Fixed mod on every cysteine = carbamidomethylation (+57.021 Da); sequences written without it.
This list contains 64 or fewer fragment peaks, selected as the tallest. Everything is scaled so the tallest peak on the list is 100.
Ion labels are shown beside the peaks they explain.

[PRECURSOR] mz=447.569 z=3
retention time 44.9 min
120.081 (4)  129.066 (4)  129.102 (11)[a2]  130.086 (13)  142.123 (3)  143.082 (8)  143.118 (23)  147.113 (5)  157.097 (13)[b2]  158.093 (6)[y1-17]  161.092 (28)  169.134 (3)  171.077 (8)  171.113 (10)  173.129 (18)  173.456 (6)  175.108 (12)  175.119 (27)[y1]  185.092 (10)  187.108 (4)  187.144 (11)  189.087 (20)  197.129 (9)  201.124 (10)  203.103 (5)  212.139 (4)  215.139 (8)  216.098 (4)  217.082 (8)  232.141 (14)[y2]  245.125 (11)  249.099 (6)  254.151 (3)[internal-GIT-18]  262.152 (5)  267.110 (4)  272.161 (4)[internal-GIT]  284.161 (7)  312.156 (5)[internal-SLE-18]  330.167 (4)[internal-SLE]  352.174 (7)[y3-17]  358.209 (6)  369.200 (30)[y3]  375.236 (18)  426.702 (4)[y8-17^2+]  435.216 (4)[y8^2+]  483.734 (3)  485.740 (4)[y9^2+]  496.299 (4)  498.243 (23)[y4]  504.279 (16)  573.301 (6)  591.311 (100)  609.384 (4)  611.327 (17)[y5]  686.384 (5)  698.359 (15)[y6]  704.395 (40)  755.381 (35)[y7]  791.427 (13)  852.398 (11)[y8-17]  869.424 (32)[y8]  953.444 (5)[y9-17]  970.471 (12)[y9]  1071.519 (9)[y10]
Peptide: VGITTNGSLEHGR
Reliability: very strong, 99%
Also possible: n/a
Monoisotopic mass: 1339.6844 Da | Observed mass: 1339.685 Da
Likely co-fragmented peptide: TSISEISR/2 at m/z 446.74, with 189.087 b2; 262.152 y2; 375.236 y3; 504.279 y4; 591.311 y5; 704.395 y6; 791.427 y7

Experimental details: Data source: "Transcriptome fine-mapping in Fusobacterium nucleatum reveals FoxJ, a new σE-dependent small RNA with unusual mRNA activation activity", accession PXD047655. The sample material stems from Fusobacterium nucleatum subsp. nucleatum ATCC 23726. The digest was prepared with trypsin. Mass spectrometer Orbitrap Fusion, fragmentation HCD.